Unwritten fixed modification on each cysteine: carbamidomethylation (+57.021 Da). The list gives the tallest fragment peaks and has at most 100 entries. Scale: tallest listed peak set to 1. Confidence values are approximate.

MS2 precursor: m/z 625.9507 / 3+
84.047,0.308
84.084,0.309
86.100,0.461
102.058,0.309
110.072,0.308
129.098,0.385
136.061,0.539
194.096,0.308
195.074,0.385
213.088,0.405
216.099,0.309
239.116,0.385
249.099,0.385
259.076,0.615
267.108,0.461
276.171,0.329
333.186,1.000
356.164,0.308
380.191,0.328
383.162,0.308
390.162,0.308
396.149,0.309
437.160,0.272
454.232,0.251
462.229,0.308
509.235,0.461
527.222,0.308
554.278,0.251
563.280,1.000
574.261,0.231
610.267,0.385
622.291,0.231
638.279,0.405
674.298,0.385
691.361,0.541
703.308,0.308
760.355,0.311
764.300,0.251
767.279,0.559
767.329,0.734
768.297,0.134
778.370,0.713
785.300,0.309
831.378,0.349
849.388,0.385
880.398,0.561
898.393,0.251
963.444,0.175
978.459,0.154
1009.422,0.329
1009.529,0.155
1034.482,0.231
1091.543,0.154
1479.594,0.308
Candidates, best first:
1. EM[+15.9949]LEHELEASQTEGTR 0.99
PTMs: oxidation on M2; Calculated monoisotopic mass: 1874.8316 Da; Explained intensity: 44%; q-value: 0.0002; Protein: Probable 6-phospho-beta-glucosidase (licH, P46320); Location: 265-280; Neutral mass: 1874.830 Da
Peak labels: {"y3": 333.186, "y5": 563.280, "y7": 778.370, "b2-18": 259.076, "b7-18": 880.398, "internal LEHE": 509.235, "b2-64": 213.088, "y6-17": 674.298, "y2": 276.171, "b8-18": 1009.422, "internal LEH": 380.191, "y7-18": 760.355, "internal EHE": 396.149, "b6": 785.300, "Imm-H": 110.072, "b3": 390.162, "y4": 462.229, "b7": 898.393, "b9-64": 1034.482, "b8-64": 963.444, "y9": 978.459, "y10": 1091.543}

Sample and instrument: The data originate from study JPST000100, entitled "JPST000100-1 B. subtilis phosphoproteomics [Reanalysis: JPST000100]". The sample is from Bacillus subtilis. The sample: extract: phosphopeptide enrichment. Digestion enzyme: trypsin. Which instrument? TripleTOF 5600.